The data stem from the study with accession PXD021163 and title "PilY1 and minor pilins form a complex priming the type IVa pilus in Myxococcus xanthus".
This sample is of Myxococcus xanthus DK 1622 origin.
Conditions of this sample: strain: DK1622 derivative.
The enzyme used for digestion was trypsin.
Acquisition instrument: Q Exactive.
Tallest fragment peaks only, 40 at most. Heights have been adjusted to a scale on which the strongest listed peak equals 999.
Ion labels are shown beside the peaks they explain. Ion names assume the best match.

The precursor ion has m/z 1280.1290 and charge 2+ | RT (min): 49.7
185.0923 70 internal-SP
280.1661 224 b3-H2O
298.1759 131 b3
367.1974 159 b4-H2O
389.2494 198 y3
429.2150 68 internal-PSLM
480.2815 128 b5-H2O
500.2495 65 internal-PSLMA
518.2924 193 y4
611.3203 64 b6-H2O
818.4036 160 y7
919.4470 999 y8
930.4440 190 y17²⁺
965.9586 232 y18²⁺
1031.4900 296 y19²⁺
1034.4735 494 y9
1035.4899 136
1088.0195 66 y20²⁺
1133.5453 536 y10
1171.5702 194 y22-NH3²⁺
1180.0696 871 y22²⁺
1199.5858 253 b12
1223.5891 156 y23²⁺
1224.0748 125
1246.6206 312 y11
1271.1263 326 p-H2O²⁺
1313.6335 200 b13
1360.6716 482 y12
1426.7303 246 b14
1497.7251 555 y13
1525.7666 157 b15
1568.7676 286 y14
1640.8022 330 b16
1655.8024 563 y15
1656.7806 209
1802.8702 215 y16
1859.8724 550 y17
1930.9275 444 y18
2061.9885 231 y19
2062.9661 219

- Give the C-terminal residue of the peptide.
  Arginine, symbol R.

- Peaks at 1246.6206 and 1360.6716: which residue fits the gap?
  Delta = 114.0510; match: asparagine (N) (residue mass 114.0429).

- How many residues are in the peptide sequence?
  Length: 24 residues.

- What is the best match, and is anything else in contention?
  LSPSLMAGFSAHNIVDTGNEELTR
Estimated confidence: secure, 99%